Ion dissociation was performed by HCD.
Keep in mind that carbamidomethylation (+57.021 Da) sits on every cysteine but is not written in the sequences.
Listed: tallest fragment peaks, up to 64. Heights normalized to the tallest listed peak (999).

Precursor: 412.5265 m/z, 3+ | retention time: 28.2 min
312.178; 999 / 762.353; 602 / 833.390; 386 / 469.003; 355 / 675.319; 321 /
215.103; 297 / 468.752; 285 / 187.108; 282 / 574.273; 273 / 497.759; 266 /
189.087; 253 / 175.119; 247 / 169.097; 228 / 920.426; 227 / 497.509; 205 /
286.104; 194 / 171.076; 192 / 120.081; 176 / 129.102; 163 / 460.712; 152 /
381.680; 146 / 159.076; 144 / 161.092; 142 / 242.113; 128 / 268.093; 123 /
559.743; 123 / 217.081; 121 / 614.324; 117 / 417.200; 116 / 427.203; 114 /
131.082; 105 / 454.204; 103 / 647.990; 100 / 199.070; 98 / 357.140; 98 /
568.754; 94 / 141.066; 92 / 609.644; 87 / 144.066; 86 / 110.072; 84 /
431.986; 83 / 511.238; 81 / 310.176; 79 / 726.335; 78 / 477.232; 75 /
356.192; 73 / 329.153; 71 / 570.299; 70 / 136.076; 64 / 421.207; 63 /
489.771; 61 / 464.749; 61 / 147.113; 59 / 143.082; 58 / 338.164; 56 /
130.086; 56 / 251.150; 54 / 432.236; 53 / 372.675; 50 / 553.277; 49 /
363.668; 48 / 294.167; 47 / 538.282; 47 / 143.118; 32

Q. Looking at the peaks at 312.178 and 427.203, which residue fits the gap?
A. The gap equals 115.025 and corresponds to asparagine (N) with deamidation, which has a residue mass of 115.027.

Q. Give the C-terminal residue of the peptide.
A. Residue: arginine (R).

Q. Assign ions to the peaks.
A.
110.072	imm. H
120.081	imm. F
131.082	internal SA-CO
141.066	internal SA-H2O
159.076	internal SA
161.092	internal TS-CO
171.076	internal TS-H2O
175.119	y1
187.108	a2
189.087	internal TS
199.070	internal DT-H2O
215.103	b2
217.081	internal DT
294.167	y2-H2O
312.178	y2
338.164	y5^2
372.675	y6-H2O^2
381.680	y6^2
417.200	y7^2
427.203	y3
460.712	y8^2
511.238	y9^2
559.743	y10-H2O^2
568.754	y10^2
574.273	y4
675.319	y5
762.353	y6
833.390	y7
920.426	y8

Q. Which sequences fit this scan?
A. VDTSASTFN(+0.98)HR (99%)

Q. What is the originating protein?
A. Sex comb on midleg-like protein 4 (SCML4, Q8N228), residues 248 to 258.

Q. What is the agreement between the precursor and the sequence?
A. The computed m/z is 412.5266; the error is therefore -0.1 ppm.

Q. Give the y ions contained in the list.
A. y1, y2, y3, y4, y5, y6, y7, y8, y9 and y10.

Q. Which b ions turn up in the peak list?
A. b2.